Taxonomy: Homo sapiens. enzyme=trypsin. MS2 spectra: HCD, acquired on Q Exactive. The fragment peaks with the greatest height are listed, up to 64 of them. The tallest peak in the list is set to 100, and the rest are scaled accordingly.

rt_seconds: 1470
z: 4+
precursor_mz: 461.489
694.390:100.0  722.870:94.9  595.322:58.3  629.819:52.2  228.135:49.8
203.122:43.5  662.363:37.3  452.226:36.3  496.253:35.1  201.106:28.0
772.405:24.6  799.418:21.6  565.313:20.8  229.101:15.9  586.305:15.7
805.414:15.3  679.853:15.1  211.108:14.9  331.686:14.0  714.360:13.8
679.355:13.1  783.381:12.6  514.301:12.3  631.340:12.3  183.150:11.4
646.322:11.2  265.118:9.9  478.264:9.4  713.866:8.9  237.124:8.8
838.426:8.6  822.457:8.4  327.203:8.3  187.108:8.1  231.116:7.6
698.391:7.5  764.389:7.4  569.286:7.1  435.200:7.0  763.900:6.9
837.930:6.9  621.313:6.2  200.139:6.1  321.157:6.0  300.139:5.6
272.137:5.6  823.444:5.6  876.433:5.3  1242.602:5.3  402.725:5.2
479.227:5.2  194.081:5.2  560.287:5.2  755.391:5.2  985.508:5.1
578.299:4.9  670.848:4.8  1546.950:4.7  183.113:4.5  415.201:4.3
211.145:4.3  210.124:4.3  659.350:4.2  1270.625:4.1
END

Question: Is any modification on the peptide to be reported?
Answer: No modifications to list.

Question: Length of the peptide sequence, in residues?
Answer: 16 residues.

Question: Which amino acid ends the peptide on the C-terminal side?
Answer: R = arginine.

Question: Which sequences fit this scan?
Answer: APMVSVSSERHPLYNR (prob. 99%)

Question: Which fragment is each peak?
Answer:
y12 2+ 722.870
y10 2+ 629.819
y5 662.363
y3 452.226
y13 2+ 772.405
y6 799.418
y4 565.313
y9 2+ 586.305
y11 2+ isotope 679.853
y5 2+ 331.686
y12-NH3 2+ 714.360
y11 2+ 679.355
y7 2+ 478.264
y12-H2O 2+ 713.866
y14 2+ isotope 838.426
y3-NH3 435.200
y13-NH3 2+ 763.900
y14 2+ 837.930
y10-NH3 2+ 621.313
b3 300.139
y11-NH3 2+ 670.848
internal-PMVS 415.201

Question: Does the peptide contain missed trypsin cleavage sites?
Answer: The count is 1, after R10.

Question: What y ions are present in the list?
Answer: y3, y4, y5, y6, y7, y9, y10, y11, y12, y13 and y14.

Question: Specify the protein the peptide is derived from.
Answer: Frizzled-8 (FZD8, Q9H461), residues 236 to 251.

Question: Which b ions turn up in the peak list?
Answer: b3.